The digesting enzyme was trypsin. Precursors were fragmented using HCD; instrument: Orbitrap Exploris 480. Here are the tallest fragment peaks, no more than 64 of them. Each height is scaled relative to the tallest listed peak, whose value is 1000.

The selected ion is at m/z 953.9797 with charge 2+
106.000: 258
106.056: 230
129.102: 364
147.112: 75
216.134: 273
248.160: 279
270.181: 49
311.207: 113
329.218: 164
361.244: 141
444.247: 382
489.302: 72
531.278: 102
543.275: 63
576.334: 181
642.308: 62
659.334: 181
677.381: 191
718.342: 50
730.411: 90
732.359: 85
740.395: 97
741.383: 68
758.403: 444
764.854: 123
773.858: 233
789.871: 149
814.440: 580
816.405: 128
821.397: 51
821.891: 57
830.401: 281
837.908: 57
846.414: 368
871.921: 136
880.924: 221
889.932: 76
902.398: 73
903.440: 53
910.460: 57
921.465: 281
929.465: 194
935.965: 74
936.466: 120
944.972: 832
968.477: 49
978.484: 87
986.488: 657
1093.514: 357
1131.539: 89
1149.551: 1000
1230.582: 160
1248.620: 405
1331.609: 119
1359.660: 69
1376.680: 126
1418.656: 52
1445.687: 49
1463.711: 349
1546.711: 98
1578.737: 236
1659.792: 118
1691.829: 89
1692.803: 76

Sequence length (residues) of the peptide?
17 amino acid residues.

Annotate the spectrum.
m/z 147.112: y(1)
m/z 248.160: y(2)
m/z 361.244: y(3)
m/z 489.302: y(4)
m/z 576.334: y(5)
m/z 677.381: y(6)
m/z 814.440: y(7)
m/z 929.465: y(8)
m/z 986.488: y(9)
m/z 1149.551: y(10)
m/z 1248.620: y(11)
m/z 1376.680: y(12)
m/z 1463.711: y(13)
m/z 732.359: y(13)++
m/z 1578.737: y(14)
m/z 789.871: y(14)++
m/z 1691.829: y(15)
m/z 846.414: y(15)++
m/z 910.460: y(16)++
m/z 216.134: b(2)
m/z 329.218: b(3)
m/z 444.247: b(4)
m/z 531.278: b(5)
m/z 659.334: b(6)
m/z 758.403: b(7)
m/z 921.465: b(8)
m/z 978.484: b(9)
m/z 1093.514: b(10)
m/z 1230.582: b(11)
m/z 1331.609: b(12)
m/z 1418.656: b(13)
m/z 1546.711: b(14)
m/z 773.858: b(14)++
m/z 1659.792: b(15)
m/z 830.401: b(15)++
m/z 880.924: b(16)++
m/z 129.102: y(1)-H2O
m/z 968.477: y(9)-H2O
m/z 1131.539: y(10)-H2O
m/z 1359.660: y(12)-NH3
m/z 1445.687: y(13)-H2O
m/z 837.908: y(15)-NH3++
m/z 311.207: b(3)-H2O
m/z 642.308: b(6)-NH3
m/z 740.395: b(7)-H2O
m/z 741.383: b(7)-NH3
m/z 764.854: b(14)-H2O++
m/z 821.397: b(15)-H2O++
m/z 821.891: b(15)-NH3++
m/z 871.921: b(16)-H2O++
m/z 730.411: a(7)
m/z 944.972: p-H2O++

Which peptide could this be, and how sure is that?
SKLDSQVYGDHTSQITK
Est. probability: 99%
Other contenders: nothing close